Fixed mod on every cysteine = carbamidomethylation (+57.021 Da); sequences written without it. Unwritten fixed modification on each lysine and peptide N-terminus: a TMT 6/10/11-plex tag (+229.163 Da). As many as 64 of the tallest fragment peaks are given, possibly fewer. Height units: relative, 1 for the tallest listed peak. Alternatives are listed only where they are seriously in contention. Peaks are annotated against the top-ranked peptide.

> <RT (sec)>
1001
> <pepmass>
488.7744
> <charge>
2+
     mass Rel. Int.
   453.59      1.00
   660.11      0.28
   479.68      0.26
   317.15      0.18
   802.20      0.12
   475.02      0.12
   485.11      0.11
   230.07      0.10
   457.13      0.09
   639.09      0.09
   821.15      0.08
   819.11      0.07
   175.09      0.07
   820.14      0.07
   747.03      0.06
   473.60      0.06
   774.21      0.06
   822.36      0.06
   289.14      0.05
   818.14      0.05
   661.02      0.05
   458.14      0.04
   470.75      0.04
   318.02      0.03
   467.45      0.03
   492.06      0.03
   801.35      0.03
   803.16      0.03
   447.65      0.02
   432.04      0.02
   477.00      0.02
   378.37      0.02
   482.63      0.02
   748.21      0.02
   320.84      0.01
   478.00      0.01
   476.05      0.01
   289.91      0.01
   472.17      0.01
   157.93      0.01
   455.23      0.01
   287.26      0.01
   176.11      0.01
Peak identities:
- 175.09: y1+ +R
- 492.06: y4+ +PGY
- 660.11: y6+ +PA
- 317.15: b1+ +S
- 485.11: b3+ +PA
- 639.09: b5+ +PG
- 802.20: b6+ +Y
- 475.02: y4-NH3+
- 289.14: a1+
- 457.13: a3+
- 774.21: a6+
- 479.68: precursor-H2O++
- 476.05: y4-NH3+ isotope
- 661.02: y6+ isotope
- 803.16: b6+ isotope
Hits: {"SPAPGYR": "good, 85%"}
PTMs: only the fixed ones
Explained intensity: 44%
Cleavages seen: 4 of 6
Source protein: LIM domain only 7 (Lmo7, A0AAQ4VMW3)
Position in protein: 439-445
Taxon: Mus musculus
Neutral mass: 975.534 Da
Order not shown by the fragments: P2-A3, P4-G5

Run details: organism=Mus musculus. Digested with trypsin. Dissociation method: CID. Fragment m/z values are accurate only to about 0.5.